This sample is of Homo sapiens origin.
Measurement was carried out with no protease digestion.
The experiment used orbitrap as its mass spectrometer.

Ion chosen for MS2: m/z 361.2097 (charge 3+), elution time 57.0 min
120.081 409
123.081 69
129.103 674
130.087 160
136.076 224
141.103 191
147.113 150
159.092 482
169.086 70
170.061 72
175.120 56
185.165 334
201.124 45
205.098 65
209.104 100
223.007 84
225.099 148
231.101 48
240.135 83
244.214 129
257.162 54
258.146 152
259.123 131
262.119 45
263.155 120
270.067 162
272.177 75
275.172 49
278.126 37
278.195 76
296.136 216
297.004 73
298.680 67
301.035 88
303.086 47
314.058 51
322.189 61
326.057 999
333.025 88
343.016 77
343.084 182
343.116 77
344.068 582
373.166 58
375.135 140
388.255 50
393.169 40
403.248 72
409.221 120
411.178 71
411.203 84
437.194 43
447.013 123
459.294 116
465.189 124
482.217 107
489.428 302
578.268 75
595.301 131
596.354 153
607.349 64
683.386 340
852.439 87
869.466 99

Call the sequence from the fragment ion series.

Given a precursor m/z of 361.2097 and a charge of 3+, the neutral mass equals 1080.607 Da.

y ions in order from the C-terminus, measured from water plus a proton (19.018):
y1 147.113: +128.095 = K
y2 275.172: +128.059 = Q
y3 388.255: +113.083 = L/I
y4 459.294: +71.039 = A
y5 596.354: +137.060 = H
y6 683.386: +87.032 = S
y7 869.466: +186.080 = W
What remains between the final y ion and the whole peptide (MH+)? 212.15 = possibly L/I + V (order not shown)

These singly charged ions give only part of the sequence: [gap 212.15]WSHALQK. Read L as L or I.

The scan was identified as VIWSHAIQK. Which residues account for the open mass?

212.15: VI, 212.152 by calculation
Calculated mass 1080.608 Da; observed 1080.607 Da.

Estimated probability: 0.99
Annotated peaks: 129.103 -> y1-H2O; 130.087 -> y1-NH3; 147.113 -> y1; 159.092 -> W immonium; 185.165 -> a2; 257.162 -> y2-H2O; 258.146 -> y2-NH3; 275.172 -> y2; 278.126 -> int. SHA-H2O; 296.136 -> int. SHA; 298.680 -> y5^2+; 322.189 -> int. HAI; 388.255 -> y3; 393.169 -> int. WSH-H2O; 409.221 -> int. SHAI; 411.178 -> int. WSH; 459.294 -> y4; 482.217 -> int. WSHA; 596.354 -> y5; 683.386 -> y6; 852.439 -> y7-NH3; 869.466 -> y7